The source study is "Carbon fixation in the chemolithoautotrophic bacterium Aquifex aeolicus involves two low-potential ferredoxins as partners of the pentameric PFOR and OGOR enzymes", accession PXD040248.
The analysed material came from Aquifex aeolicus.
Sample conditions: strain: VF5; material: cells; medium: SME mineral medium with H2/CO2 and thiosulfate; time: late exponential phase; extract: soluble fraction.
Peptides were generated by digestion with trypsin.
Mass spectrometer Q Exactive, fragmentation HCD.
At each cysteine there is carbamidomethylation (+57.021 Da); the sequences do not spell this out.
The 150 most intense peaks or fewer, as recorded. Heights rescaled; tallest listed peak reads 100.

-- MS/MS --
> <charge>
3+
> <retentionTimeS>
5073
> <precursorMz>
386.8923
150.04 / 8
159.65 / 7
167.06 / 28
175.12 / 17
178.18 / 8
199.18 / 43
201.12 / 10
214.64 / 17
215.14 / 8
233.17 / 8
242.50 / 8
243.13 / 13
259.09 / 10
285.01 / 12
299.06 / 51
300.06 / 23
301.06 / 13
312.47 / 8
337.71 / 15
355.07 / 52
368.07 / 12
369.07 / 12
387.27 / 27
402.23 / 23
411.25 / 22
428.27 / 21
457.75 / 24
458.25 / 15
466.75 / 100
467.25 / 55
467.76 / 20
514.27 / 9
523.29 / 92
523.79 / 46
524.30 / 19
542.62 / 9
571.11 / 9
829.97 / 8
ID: LLEEFVPRR
Confidence: confident
Mods: none; Chemical formula: C53H87N15O14; Theoretical neutral mass: 1157.6557 Da; Explained intensity: 63%; Bonds covered: 6 of 8; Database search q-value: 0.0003; Species: Aquifex aeolicus; Observed mass: 1157.655 Da; Residues whose order the peaks leave open: F5-V6, P7-R8
Interpreted peaks:
- 175.12: y(1)
- 199.18: a(2)
- 214.64: y(3)++
- 215.14: LE-CO internal
- 243.13: LE internal
- 259.09: EE internal
- 337.71: y(5)++
- 402.23: y(6)++
- 411.25: y(3)-NH3
- 428.27: y(3)
- 457.75: y(7)-H2O++
- 458.25: y(7)-H2O++ 13C
- 466.75: y(7)++
- 467.25: y(7)++ 13C
- 467.76: y(7)++ 13C2
- 523.29: y(8)++
- 523.79: y(8)++ 13C
- 524.30: y(8)++ 13C2